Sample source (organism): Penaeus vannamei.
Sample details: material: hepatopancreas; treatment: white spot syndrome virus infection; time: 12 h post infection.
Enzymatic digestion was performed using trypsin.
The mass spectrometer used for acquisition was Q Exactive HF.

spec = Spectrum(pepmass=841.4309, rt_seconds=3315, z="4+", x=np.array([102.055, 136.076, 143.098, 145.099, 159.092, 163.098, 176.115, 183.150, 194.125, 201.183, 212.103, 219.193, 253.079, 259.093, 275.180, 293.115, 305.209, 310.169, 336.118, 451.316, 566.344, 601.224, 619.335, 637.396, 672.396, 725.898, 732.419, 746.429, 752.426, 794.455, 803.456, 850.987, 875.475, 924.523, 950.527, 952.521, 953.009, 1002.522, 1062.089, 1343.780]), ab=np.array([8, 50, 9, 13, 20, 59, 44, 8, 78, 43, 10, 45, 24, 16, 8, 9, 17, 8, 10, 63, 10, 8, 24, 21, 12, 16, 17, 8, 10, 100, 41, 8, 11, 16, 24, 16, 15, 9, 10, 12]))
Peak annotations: 451.316 y(1) +K[iTRAQ8plex], 566.344 y(2) +D, 794.455 y(11)++, 850.987 y(12)++ +I, 924.523 y(13)++ +F, 336.118 internal GYD, 102.055 E immonium, 136.076 Y immonium, 305.209 whole tag
Putative peptide: SDVSTYEVEGIGYDFIPNVLDRDLVDK[iTRAQ8plex] - 0.60